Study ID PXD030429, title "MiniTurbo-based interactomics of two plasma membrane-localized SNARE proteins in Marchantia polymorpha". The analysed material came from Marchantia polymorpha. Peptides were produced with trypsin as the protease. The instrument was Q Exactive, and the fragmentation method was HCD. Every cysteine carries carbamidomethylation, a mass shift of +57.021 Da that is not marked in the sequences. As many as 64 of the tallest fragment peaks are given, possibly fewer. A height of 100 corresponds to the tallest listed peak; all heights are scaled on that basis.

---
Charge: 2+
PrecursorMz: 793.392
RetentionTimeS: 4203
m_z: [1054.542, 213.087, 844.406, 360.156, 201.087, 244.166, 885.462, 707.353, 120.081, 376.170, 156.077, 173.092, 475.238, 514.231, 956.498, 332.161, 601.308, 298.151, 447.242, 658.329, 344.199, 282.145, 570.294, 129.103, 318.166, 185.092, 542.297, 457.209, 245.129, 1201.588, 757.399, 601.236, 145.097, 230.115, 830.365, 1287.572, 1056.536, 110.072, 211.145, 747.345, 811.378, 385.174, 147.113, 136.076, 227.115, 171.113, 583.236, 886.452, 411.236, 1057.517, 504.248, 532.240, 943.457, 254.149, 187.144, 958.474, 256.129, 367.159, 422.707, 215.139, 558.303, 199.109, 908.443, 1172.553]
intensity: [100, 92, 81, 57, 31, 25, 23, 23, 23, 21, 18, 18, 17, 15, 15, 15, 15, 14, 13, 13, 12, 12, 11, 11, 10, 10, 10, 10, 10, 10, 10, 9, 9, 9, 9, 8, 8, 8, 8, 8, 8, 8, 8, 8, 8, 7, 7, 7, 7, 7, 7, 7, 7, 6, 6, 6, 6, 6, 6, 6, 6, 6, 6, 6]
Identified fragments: y1 +K at 147.113; y2 +P at 244.166; y7 at 747.345; y8 +P at 844.406; y8++ at 422.707; y10 +PL at 1054.542; y11++ +F at 601.308; y13++ +PD at 707.353; b2 +AT at 173.092; b4 +PD at 385.174; b5 +F at 532.240; y1-H2O at 129.103; b4-H2O at 367.159; b5-H2O at 514.231; a2 at 145.097; a5 at 504.248; int. PGT at 256.129; int. PDF at 360.156; int. PDFP at 457.209; int. PDFPL at 570.294; imm F at 120.081
Sequences that fit:
  ATPDFPLPGTESEPK (99%)
Modified residues: none
Bonds covered: 7 of 14
From protein: Uncharacterized protein (Mp_4g05140, A0AAF6B6J3)
Residues: 774-788
Neutral mass: 1584.769 Da
Order not fixed by the main ion series: A1-T2, P3-D4, P6-L7, G9-E13